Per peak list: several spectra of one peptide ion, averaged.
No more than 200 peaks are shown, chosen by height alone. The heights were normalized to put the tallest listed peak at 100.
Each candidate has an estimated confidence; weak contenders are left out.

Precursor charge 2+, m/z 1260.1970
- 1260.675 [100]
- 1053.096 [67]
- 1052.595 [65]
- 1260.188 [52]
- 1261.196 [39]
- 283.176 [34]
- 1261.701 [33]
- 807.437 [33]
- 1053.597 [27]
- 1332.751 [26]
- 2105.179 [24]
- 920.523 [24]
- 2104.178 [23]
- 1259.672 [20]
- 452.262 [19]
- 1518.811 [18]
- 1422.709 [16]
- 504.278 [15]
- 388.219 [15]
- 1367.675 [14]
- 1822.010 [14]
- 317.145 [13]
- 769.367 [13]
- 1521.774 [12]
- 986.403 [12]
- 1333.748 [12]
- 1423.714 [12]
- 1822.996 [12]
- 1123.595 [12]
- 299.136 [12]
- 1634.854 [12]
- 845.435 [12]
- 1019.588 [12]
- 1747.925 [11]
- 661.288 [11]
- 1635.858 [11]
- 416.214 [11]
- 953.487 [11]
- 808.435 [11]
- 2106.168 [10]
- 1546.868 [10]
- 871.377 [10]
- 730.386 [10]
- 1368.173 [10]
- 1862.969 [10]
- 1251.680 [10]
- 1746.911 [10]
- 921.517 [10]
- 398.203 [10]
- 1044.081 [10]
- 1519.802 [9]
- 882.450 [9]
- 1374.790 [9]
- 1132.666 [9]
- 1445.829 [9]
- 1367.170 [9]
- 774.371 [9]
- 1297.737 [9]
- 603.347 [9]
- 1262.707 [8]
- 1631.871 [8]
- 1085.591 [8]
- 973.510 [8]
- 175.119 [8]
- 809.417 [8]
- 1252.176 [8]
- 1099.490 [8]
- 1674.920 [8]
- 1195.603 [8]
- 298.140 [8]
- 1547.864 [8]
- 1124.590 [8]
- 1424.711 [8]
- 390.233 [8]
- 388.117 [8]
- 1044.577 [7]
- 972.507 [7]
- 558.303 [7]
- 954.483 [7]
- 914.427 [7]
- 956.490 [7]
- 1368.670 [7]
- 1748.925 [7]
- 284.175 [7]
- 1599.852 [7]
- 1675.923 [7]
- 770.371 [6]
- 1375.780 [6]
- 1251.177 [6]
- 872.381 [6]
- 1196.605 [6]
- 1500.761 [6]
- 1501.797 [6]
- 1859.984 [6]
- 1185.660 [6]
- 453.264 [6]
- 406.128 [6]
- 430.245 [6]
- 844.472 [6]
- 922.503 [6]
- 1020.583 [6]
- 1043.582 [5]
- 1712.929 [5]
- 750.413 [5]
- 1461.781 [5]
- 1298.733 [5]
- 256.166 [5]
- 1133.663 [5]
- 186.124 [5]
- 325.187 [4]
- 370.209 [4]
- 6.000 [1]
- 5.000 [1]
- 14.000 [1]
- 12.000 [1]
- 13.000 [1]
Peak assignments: 390.233 y4; 504.278 y5; 603.347 y6; 750.413 y7; 807.437 y8; 920.523 y9; 1019.588 y10; 1132.666 y11; 1374.790 y13; 1445.829 y14; 1546.868 y15; 1674.920 y16; 1822.010 y17; 2104.178 y20; 1052.595 y20^2; 317.145 b4; 416.214 b5; 973.510 b10; 1599.852 b16; 1712.929 b17; 1043.582 y20-H2O^2; 1044.081 y20-NH3^2; 299.136 b4-H2O; 398.203 b5-H2O; 956.490 b10-NH3; 1085.591 b22-NH3^2; 388.219 a5; 1251.177 precursor-H2O^2; 1260.188 precursor^2; 186.124 int GK; 283.176 int PGK; 430.245 int PGKF; 558.303 int PGKFQ; 284.175 int PGK+i; 808.435 y8+i; 921.517 y9+i; 1020.583 y10+i; 1044.577 y20-NH3^2+i; 1053.096 y20^2+i; 1053.597 y20^2+2i; 1133.663 y11+i; 1251.680 precursor-H2O^2+i; 1252.176 precursor-H2O^2+2i; 1260.675 precursor^2+i; 1261.196 precursor^2+2i; 1261.701 precursor^2+3i; 1375.780 y13+i; 1547.864 y15+i; 1675.923 y16+i; 1822.996 y17+i; 2105.179 y20+i; 2106.168 y20+2i
Top candidate: ATSGVPGKFQTAIELVIGFVNGSVK [confident, 99%]
PTMs: none | Calculated mass: 2518.3795 Da | From protein: ATP synthase subunit a (atpB, P0AB98) | Organism: Escherichia coli

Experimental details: The sample under study is from Escherichia coli. The fragments were produced by HCD.